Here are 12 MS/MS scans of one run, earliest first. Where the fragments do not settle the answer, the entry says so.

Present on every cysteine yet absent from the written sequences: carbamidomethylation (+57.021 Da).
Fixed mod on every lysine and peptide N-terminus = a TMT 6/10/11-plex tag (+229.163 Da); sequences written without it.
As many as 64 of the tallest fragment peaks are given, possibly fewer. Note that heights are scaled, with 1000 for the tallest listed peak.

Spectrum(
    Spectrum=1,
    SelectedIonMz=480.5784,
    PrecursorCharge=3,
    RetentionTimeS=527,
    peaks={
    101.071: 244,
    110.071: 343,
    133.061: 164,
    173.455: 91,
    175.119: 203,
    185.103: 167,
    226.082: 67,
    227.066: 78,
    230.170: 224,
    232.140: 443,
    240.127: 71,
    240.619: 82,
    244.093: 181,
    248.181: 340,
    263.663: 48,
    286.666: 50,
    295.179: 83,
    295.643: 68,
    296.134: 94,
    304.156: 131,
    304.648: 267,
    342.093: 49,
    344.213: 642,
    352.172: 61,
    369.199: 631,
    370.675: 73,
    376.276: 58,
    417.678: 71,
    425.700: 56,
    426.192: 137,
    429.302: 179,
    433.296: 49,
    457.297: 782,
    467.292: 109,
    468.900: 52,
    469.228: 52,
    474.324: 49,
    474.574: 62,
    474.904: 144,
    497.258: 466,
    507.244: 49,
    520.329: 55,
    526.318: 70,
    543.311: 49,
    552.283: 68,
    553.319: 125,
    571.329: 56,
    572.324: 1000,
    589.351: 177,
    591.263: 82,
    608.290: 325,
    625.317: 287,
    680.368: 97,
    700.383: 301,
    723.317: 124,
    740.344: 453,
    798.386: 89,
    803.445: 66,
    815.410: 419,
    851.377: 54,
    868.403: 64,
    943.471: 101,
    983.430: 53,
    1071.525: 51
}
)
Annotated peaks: imm(Q) = 101.071, y1 = 175.119, tag ion = 230.170, b1 = 344.213, y6 2+ = 370.675, y7-H2O 2+ = 425.700, y7-NH3 2+ = 426.192, a2 = 429.302, b2 = 457.297, p-H2O 3+ = 474.574, p-NH3 3+ = 474.904, b3 = 572.324, b4 = 700.383, y6-NH3 = 723.317, y6 = 740.344, y7-NH3 = 851.377, y7 = 868.403, y8 = 983.430
Peptide matches:
1) NLDQAYEMAR (toss-up)
2) NLDAQYEMAR (long shot)
These differ by one swap of neighbours.

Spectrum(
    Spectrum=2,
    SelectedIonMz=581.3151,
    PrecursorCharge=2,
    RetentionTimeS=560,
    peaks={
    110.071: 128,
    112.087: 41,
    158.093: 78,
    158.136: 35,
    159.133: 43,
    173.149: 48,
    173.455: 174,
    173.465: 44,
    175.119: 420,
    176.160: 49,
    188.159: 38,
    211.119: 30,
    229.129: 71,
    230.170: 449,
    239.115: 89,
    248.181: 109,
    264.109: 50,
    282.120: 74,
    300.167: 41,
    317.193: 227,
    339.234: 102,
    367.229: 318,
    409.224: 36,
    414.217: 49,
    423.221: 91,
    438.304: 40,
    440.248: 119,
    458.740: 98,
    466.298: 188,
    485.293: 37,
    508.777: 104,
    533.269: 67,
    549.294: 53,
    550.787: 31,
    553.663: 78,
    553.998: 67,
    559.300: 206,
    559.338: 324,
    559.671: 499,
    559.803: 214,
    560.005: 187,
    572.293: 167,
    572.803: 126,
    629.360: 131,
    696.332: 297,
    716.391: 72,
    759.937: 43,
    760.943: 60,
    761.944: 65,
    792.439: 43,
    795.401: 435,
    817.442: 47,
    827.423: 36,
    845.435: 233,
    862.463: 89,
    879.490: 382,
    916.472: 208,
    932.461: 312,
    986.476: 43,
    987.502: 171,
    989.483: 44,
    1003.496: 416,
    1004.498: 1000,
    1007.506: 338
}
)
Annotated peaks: imm(H) = 110.071, imm(R-NH3) = 112.087, y1-NH3 = 158.093, y1 = 175.119, y2-NH3 = 229.129, tag ion = 230.170, y3-NH3 = 300.167, y3 = 317.193, a1 = 339.234, b1 = 367.229, b5-H2O 2+ = 414.217, b5 2+ = 423.221, a2 = 438.304, b6 2+ = 458.740, b2 = 466.298, y5 = 533.269, p-NH3 2+ = 572.803, b3 = 629.360, y6 = 696.332, b4 = 716.391, y7 = 795.401, a5 = 817.442, b5-H2O = 827.423, b5 = 845.435, b6 = 916.472, b7 = 987.502
Peptide matches:
1) HVYSEAAR (near certain)
Molecular formula: C48[13C]4H81N14[15N]O15
Calculated monoisotopic mass: 1160.6141 Da
Precursor error: +1.3 ppm
Explained intensity: 42%
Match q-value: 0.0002

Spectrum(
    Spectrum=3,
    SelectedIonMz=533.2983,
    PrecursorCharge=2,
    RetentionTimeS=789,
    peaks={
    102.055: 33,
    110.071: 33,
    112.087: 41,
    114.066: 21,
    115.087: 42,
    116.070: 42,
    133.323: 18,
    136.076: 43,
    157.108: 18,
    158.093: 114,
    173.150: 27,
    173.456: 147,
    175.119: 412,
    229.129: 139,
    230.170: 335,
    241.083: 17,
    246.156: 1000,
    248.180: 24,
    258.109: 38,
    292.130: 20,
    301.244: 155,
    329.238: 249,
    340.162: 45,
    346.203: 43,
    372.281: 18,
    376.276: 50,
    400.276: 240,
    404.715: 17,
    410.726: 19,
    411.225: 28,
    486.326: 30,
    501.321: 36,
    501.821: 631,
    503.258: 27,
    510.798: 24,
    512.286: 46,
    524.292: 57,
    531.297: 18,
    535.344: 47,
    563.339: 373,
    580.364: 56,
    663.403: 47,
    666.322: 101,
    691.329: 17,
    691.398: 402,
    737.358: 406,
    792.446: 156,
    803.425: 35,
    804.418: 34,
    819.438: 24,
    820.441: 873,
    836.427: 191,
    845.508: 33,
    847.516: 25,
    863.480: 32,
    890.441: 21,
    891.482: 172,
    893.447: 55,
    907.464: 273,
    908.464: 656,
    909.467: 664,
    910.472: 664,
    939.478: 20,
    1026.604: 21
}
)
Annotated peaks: imm(E) = 102.055, imm(R-NH3) = 112.087, imm(Y) = 136.076, y1-H2O = 157.108, y1-NH3 = 158.093, y1 = 175.119, y2-NH3 = 229.129, tag ion = 230.170, y2 = 246.156, int. QE = 258.109, int. YQ = 292.130, a1 = 301.244, b1 = 329.238, a2 = 372.281, b2 = 400.276, y4 = 503.258, p-H2O 2+ = 524.292, a3 = 535.344, b3 = 563.339, a4 = 663.403, y5 = 666.322, b4 = 691.398, y6 = 737.358, a5 = 792.446, b5 = 820.441, a6 = 863.480, b6 = 891.482
Peptide matches:
1) VAYQEAR (near certain)
Molecular formula: C44[13C]4H77N12[15N]O14
Calculated monoisotopic mass: 1064.5817 Da
Precursor error: +0.3 ppm
Explained intensity: 57%
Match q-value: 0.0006

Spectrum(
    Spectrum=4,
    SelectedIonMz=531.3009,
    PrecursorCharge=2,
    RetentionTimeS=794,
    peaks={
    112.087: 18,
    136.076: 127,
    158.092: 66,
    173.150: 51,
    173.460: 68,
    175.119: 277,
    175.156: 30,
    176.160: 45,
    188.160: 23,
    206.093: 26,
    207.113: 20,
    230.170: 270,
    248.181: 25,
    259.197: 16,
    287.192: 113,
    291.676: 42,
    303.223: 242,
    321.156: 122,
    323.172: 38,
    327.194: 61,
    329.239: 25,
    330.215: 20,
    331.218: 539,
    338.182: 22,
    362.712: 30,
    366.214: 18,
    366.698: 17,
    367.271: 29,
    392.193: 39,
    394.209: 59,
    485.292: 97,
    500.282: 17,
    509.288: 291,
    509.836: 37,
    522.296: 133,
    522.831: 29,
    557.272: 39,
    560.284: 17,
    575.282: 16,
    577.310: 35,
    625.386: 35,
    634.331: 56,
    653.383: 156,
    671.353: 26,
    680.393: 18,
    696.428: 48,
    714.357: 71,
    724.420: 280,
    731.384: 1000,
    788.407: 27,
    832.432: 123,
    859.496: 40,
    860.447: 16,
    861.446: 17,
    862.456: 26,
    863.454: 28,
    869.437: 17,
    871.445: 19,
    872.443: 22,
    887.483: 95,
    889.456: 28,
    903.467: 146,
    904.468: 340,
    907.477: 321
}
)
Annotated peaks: imm(R-NH3) = 112.087, imm(Y) = 136.076, y1-NH3 = 158.092, y1 = 175.119, tag ion = 230.170, a1 = 303.223, y2-NH3 = 321.156, int. PGPA = 323.172, b1 = 331.218, y2 = 338.182, y3-NH3 = 392.193, int. PGPAA = 394.209, b3 = 485.292, p-H2O 2+ = 522.296, int. PGPAAY = 557.272, y5-NH3 = 560.284, y5 = 577.310, a5 = 625.386, y6 = 634.331, b5 = 653.383, a6 = 696.428, y7-NH3 = 714.357, b6 = 724.420, y7 = 731.384, b7 = 887.483
Peptide matches:
1) TPGPAAYR (near certain)
Molecular formula: C45[13C]4H77N12[15N]O13
Calculated monoisotopic mass: 1060.5868 Da
Precursor error: +0.4 ppm
Explained intensity: 63%
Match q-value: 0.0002

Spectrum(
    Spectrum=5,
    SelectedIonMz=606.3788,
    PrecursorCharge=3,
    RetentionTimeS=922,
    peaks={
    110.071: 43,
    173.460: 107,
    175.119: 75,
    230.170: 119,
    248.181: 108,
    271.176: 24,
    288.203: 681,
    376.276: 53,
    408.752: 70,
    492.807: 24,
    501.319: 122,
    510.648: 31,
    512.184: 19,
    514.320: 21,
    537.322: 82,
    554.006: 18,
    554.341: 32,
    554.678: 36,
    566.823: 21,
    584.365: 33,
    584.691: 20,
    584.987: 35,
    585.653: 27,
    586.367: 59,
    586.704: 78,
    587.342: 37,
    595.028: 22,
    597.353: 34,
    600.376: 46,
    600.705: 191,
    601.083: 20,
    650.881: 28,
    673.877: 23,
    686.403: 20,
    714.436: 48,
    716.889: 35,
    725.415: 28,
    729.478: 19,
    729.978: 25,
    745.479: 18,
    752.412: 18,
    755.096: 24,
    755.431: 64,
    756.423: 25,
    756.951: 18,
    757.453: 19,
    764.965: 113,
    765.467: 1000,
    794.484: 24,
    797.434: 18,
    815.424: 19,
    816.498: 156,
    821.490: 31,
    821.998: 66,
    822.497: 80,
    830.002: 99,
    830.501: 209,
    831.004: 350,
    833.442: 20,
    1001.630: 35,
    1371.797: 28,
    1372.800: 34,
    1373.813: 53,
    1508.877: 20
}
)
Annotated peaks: y1 = 175.119, tag ion = 230.170, y2-NH3 = 271.176, y2 = 288.203, b3 2+ = 408.752, y6-NH3 2+ = 492.807, y6 2+ = 501.319, p-H2O 3+ = 600.376, p-NH3 3+ = 600.705, int. DQIK = 714.436, b7-NH3 2+ = 756.951, b7-NH3 2+ 13C = 757.453, b7 2+ = 765.467, b3 = 816.498, y6 = 1001.630
Peptide matches:
1) KNDQIKDLR (likely)

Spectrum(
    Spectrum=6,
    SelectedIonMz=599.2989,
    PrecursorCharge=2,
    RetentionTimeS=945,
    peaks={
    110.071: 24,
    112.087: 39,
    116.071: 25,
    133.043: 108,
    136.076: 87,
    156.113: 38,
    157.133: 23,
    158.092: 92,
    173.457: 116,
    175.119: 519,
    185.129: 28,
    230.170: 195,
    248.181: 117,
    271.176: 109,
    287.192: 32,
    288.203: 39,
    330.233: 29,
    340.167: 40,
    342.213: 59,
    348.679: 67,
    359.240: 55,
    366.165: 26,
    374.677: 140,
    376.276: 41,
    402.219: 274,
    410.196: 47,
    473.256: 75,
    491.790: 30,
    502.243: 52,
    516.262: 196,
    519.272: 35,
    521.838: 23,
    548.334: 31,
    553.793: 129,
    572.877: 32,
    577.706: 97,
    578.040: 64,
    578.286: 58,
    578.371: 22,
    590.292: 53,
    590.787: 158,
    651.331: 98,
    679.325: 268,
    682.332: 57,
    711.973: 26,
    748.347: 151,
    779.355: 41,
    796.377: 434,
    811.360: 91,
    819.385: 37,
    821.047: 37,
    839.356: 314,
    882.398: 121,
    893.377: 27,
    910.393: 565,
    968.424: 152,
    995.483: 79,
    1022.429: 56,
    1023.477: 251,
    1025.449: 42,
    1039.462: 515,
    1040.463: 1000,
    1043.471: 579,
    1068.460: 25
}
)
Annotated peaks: imm(R-NH3) = 112.087, imm(C(cam)) = 133.043, imm(Y) = 136.076, int. AL-CO = 157.133, y1-NH3 = 158.092, y1 = 175.119, int. AL = 185.129, tag ion = 230.170, y2-NH3 = 271.176, b1 = 287.192, y2 = 288.203, y3-NH3 = 342.213, y3 = 359.240, b2 = 402.219, y4-NH3 = 502.243, b3 = 516.262, y4 = 519.272, p-H2O 2+ = 590.292, p-NH3 2+ = 590.787, a4 = 651.331, b4 = 679.325, y5 = 682.332, y6-NH3 = 779.355, y6 = 796.377, a5 = 811.360, b5 = 839.356, a6 = 882.398, b6 = 910.393, a7 = 995.483, b7 = 1023.477
Peptide matches:
1) GDNYCALR (near certain)
Molecular formula: C47[13C]4H81N14[15N]O16S
Calculated monoisotopic mass: 1196.5811 Da
Precursor error: +1.8 ppm
Explained intensity: 53%
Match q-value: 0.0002

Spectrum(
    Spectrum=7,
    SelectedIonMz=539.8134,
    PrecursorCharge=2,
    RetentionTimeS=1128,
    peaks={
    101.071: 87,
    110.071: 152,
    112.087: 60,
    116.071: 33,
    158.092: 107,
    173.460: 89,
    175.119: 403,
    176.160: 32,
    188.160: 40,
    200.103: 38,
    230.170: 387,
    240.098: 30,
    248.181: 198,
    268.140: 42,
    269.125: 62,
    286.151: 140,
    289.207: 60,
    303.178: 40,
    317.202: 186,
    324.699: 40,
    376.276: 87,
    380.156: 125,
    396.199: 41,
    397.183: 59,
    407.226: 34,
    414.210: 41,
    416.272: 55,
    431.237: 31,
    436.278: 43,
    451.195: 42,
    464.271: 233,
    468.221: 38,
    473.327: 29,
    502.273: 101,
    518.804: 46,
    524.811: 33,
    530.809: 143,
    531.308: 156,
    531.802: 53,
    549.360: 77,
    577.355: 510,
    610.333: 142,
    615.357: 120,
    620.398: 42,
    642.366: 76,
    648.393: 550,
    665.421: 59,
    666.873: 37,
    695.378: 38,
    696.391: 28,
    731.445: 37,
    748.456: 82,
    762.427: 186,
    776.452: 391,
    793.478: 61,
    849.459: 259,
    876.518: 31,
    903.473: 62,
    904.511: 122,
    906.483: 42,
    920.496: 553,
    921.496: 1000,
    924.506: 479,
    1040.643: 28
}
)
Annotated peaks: imm(Q) = 101.071, imm(R-NH3) = 112.087, y1-NH3 = 158.092, y1 = 175.119, int. AQ = 200.103, tag ion = 230.170, y2-NH3 = 286.151, a1 = 289.207, y2 = 303.178, b1 = 317.202, y3-NH3 = 414.210, y3 = 431.237, a2 = 436.278, b2 = 464.271, y4 = 502.273, p-H2O 2+ = 530.809, p-H2O 2+ 13C = 531.308, a3 = 549.360, b3 = 577.355, y5 = 615.357, a4 = 620.398, b4 = 648.393, a5 = 748.456, y6 = 762.427, b5 = 776.452, a6 = 876.518, b6 = 904.511
Peptide matches:
1) SFLAQQR (near certain)
Molecular formula: C45[13C]4H80N13[15N]O13
Calculated monoisotopic mass: 1077.6134 Da
Precursor error: -1.1 ppm
Explained intensity: 51%
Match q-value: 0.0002

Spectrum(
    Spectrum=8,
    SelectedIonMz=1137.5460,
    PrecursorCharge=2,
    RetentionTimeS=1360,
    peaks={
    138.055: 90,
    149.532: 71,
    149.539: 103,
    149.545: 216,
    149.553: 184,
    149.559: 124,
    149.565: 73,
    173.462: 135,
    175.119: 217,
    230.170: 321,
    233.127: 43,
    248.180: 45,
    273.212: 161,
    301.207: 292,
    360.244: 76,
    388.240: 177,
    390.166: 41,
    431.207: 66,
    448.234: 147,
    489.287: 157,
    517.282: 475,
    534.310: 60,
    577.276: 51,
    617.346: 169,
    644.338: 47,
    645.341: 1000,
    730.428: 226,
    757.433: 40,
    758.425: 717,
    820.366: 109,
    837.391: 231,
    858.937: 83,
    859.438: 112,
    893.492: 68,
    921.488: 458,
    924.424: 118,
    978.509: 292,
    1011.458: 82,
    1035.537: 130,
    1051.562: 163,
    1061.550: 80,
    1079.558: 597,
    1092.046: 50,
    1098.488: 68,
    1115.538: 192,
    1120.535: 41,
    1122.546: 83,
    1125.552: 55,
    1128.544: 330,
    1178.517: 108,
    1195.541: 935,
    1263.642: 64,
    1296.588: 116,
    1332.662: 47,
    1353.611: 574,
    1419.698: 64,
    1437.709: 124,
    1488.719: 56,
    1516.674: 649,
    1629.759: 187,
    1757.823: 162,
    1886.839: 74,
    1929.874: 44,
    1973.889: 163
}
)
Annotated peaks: y1 = 175.119, tag ion = 230.170, a1 = 273.212, b1 = 301.207, a2 = 360.244, b2 = 388.240, int. PYE = 390.166, y3-NH3 = 431.207, y3 = 448.234, a3 = 489.287, b3 = 517.282, y4 = 577.276, a4 = 617.346, b4 = 645.341, a5 = 730.428, b5 = 758.425, y6-NH3 = 820.366, y6 = 837.391, a6 = 893.492, b6 = 921.488, y7 = 924.424, b7 = 978.509, y8 = 1011.458, a8 = 1051.562, b8-H2O = 1061.550, b8 = 1079.558, y9 = 1098.488, p-H2O 2+ = 1128.544, y10-NH3 = 1178.517, y10 = 1195.541, b10 = 1263.642, y11 = 1296.588, b11-H2O = 1332.662, y12 = 1353.611, b12-H2O = 1419.698, b12 = 1437.709, y13 = 1516.674, y14 = 1629.759, y15 = 1757.823, y17 = 1973.889
Peptide matches:
1) ASEQIYGTPSSSPYECLR (near certain)
Molecular formula: C95[13C]4H153N24[15N]O34S
Calculated monoisotopic mass: 2273.0837 Da
Precursor error: -2.7 ppm
Explained intensity: 82%
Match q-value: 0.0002

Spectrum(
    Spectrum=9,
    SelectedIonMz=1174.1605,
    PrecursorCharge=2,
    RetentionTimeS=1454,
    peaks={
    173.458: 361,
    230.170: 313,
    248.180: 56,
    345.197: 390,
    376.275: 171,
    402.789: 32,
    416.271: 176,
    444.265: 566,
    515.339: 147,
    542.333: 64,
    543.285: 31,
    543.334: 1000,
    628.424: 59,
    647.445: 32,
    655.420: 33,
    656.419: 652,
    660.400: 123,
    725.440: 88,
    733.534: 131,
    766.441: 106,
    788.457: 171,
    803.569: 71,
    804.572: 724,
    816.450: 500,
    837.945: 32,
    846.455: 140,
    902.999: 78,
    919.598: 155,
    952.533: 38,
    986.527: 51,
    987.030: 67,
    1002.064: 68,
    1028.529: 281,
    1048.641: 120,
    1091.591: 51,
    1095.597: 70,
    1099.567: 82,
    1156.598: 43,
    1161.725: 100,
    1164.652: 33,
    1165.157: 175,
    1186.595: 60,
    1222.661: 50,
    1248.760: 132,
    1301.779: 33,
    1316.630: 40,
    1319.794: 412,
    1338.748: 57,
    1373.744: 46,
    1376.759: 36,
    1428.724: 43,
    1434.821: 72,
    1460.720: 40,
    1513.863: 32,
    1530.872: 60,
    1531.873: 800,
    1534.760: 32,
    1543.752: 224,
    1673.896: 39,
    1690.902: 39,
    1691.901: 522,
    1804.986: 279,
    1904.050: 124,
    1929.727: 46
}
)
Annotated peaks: tag ion = 230.170, b1 = 345.197, y1 = 376.275, a2 = 416.271, b2 = 444.265, a3 = 515.339, b3 = 543.334, a4 = 628.424, b4 = 656.419, y8 2+ = 660.400, y2 = 733.534, y10 2+ = 766.441, a5 = 788.457, y3 = 804.572, b5 = 816.450, y11-NH3 2+ = 837.945, y11 2+ = 846.455, y12 2+ = 902.999, y4 = 919.598, y13 2+ = 952.533, b14 2+ = 986.527, b14 2+ 13C = 987.030, y14 2+ = 1002.064, b7 = 1028.529, y5 = 1048.641, b8 = 1099.567, y6 = 1161.725, p-H2O 2+ = 1165.157, b9 = 1186.595, y7 = 1248.760, y8-H2O = 1301.779, y8 = 1319.794, b11 = 1428.724, y9 = 1434.821, y10-H2O = 1513.863, y10 = 1531.873, b12 = 1543.752, y11-H2O = 1673.896, y11 = 1691.901, y12 = 1804.986, y13 = 1904.050
Peptide matches:
1) DVVICPDASLEDAKK (near certain)
Molecular formula: C94[13C]12H178N21[15N]3O32S
Calculated monoisotopic mass: 2346.3073 Da
Precursor error: -0.4 ppm
Explained intensity: 87%
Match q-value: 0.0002

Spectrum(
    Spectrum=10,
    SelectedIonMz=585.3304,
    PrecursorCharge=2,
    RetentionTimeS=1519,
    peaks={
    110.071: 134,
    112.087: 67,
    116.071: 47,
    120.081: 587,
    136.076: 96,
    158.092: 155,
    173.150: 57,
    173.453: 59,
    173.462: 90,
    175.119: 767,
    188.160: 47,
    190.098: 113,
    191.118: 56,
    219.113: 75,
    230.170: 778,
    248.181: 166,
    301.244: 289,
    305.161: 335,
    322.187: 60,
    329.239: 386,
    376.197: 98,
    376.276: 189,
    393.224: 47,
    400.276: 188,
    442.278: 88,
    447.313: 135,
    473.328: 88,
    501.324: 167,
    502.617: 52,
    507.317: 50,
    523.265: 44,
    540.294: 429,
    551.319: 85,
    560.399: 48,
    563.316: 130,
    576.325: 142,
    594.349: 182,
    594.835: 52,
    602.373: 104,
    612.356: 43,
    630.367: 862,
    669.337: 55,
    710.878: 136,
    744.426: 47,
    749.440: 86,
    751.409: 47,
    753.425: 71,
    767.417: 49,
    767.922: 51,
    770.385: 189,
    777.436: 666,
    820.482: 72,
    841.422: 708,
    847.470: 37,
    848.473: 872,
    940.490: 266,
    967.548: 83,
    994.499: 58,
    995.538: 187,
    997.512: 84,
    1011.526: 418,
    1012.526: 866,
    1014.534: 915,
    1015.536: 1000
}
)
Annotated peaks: imm(R-NH3) = 112.087, imm(F) = 120.081, y1-NH3 = 158.092, y1 = 175.119, int. FA-CO = 191.118, int. FA = 219.113, tag ion = 230.170, a1 = 301.244, y2-NH3 = 305.161, y2 = 322.187, b1 = 329.239, y3-NH3 = 376.197, y3 = 393.224, b2 = 400.276, a3 = 473.328, b3 = 501.324, y4-NH3 = 523.265, y4 = 540.294, p-H2O 2+ = 576.325, a4 = 602.373, b4-H2O = 612.356, b4 = 630.367, y5 = 669.337, a5 = 749.440, y6 = 770.385, b5 = 777.436, a6 = 820.482, y7 = 841.422, b6 = 848.473, a7 = 967.548, b7 = 995.538
Peptide matches:
1) VATEFAFR (near certain)
Molecular formula: C52[13C]4H85N12[15N]O14
Calculated monoisotopic mass: 1168.6443 Da
Precursor error: +1.6 ppm
Explained intensity: 60%
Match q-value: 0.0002

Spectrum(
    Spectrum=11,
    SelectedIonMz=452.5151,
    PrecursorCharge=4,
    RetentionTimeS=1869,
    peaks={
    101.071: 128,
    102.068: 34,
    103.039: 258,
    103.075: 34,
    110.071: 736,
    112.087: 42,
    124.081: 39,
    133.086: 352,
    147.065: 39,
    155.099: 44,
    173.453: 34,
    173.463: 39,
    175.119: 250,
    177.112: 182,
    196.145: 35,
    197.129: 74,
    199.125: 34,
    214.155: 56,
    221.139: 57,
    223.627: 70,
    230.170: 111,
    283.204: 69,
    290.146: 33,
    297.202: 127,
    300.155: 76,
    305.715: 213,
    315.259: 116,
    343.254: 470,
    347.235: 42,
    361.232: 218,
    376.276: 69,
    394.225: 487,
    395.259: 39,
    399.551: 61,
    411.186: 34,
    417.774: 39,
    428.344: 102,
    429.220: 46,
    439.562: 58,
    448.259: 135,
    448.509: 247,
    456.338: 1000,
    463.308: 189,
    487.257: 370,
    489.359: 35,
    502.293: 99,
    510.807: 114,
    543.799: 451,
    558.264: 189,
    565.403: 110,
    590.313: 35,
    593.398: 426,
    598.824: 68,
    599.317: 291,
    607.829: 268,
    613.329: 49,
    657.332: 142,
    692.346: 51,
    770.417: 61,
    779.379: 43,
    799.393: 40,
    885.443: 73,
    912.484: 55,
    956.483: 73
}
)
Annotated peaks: imm(Q) = 101.071, imm(H) = 110.071, imm(R-NH3) = 112.087, y1 = 175.119, y3 2+ = 223.627, tag ion = 230.170, y2 = 290.146, b3 2+ = 297.202, int. LAD = 300.155, a1 = 315.259, b1 = 343.254, b4 2+ = 361.232, y6 2+ = 394.225, b5 2+ = 417.774, a2 = 428.344, y3-NH3 = 429.220, p-NH3 4+ = 448.259, p-NH3 4+ 13C = 448.509, b2 = 456.338, y8 2+ = 487.257, b7-NH3 2+ = 502.293, b7 2+ = 510.807, y9 2+ = 543.799, y4-NH3 = 558.264, a3 = 565.403, b3 = 593.398, y10-H2O 2+ = 598.824, y10-NH3 2+ = 599.317, y10 2+ = 607.829, y5-NH3 = 657.332, y6-NH3 = 770.417, y7-NH3 = 885.443, y8-NH3 = 956.483
Peptide matches:
1) LLHQLADLVERDR (near certain)
Molecular formula: C76[13C]4H136N23[15N]O23
Calculated monoisotopic mass: 1806.0315 Da
Precursor error: -0.1 ppm
Explained intensity: 75%
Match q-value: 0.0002

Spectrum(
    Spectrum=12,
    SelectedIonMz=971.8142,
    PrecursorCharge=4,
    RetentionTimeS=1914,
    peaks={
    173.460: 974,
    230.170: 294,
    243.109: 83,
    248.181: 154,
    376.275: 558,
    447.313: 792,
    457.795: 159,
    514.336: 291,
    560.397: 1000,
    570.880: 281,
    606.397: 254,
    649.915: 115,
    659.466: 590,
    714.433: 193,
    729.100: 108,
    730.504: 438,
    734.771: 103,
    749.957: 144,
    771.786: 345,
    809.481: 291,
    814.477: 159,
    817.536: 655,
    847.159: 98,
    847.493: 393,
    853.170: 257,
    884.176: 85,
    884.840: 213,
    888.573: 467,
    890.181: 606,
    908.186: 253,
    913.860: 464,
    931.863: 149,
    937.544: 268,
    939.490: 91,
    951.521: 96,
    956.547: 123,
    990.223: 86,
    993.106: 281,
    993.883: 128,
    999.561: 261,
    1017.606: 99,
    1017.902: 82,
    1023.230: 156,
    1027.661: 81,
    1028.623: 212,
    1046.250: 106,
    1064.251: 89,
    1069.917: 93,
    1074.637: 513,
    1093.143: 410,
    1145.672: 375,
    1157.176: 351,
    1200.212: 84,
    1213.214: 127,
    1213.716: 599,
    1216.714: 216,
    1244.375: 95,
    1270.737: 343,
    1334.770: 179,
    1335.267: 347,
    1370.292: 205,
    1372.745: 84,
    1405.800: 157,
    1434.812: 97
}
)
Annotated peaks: tag ion = 230.170, int. NQ = 243.109, y1 = 376.275, y2 = 447.313, b4 2+ = 457.795, b5 2+ = 514.336, y3 = 560.397, b6 2+ = 570.880, b7 2+ = 606.397, b8 2+ = 649.915, y4 = 659.466, b9 2+ = 714.433, b14 3+ = 729.100, y5 = 730.504, b10 2+ = 749.957, b15 3+ = 771.786, b16 3+ = 809.481, b11 2+ = 814.477, y6 = 817.536, b17 3+ = 847.493, y7 = 888.573, b18 3+ = 890.181, b19 3+ = 913.860, b20 3+ = 937.544, b21 3+ = 956.547, b12 2+ = 993.106, b22 3+ = 999.561, y8 = 1017.606, b23 3+ = 1023.230, b5 = 1027.661, b13 2+ = 1028.623, y9 = 1074.637, b14 2+ = 1093.143, y10 = 1145.672, b15 2+ = 1157.176, b16 2+ = 1213.716, y11 = 1216.714, b17 2+ = 1270.737, b18 2+ = 1334.770, b18 2+ 13C = 1335.267, b19 2+ = 1370.292, y23 2+ = 1372.745, b20 2+ = 1405.800
Peptide matches:
1) KQAQILASEAEKAEQINQAAGEASAVLAK (near certain)
Molecular formula: C158[13C]16H295N41[15N]4O53
Calculated monoisotopic mass: 3883.2190 Da
Precursor error: +2.2 ppm
Explained intensity: 80%
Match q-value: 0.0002

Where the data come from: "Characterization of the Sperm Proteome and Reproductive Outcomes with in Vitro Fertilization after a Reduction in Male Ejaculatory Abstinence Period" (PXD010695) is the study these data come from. The sample material stems from Homo sapiens. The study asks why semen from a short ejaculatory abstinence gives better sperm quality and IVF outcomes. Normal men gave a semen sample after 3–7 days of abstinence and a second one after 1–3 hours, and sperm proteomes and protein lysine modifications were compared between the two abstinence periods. Sample details: material: sperm from semen; clinical group: normal. Digestion: trypsin. Instrument: Orbitrap Fusion (fragmentation by HCD).